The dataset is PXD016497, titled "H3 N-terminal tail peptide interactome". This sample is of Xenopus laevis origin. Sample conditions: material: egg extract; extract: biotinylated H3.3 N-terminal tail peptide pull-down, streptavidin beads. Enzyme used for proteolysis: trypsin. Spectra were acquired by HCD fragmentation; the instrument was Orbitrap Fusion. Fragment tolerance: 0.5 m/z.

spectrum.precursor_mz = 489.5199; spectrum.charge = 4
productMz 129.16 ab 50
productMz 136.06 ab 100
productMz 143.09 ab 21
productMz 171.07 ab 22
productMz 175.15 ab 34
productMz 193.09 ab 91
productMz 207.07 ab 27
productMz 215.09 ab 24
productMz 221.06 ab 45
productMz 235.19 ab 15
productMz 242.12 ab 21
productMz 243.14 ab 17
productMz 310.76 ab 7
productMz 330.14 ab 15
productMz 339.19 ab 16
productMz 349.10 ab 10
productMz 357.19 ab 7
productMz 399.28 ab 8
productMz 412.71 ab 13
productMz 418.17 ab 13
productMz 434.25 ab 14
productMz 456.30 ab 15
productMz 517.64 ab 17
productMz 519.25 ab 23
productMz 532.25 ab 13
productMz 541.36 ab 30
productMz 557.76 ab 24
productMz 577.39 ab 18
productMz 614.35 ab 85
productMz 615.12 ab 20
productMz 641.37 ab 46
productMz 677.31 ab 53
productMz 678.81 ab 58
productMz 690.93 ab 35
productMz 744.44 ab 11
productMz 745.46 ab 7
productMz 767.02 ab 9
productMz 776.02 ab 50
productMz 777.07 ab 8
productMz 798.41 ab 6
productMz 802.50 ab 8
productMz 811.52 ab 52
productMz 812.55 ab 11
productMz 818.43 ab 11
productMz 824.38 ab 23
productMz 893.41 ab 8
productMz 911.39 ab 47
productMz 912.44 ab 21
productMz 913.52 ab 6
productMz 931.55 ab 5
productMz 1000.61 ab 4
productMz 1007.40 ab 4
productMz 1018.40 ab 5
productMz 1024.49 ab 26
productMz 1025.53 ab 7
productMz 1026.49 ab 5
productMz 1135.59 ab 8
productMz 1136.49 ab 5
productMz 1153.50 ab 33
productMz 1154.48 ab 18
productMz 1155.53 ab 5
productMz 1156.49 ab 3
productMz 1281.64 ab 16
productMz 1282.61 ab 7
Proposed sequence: LGYAGIVKEISFGTTKDR (near certain, 99%)
Formula: C88H143N23O27 | Monoisotopic mass: 1954.0524 Da | Precursor mass error: -1.0 ppm | Explained intensity: 57% | Bond coverage: 14 of 17 | Residues the ladder does not order: L1-G2, G5-I6, K16-D17
Fragment assignments:
175.15  y1+
418.17  y3+
519.25  y4+
310.76  y5++
677.31  y6+
339.19  y6++
824.38  y7+
412.71  y7++
911.39  y8+
456.30  y8++
1024.49  y9+
1153.50  y10+
577.39  y10++
1281.64  y11+
641.37  y11++
690.93  y12++
776.02  y14++
517.64  y14+++
811.52  y15++
541.36  y15+++
171.07  b2+
802.50  b8+
931.55  b9+
1007.40  y9-NH3+
767.02  y14-H2O++
143.09  a2+
557.76  b11-NH3++ or b11-H2O++
893.41  y8-H2O+ or y16++
136.06  imm. Y
912.44  y8+ isotope
1025.53  y9+ isotope
1154.48  y10+ isotope
1282.61  y11+ isotope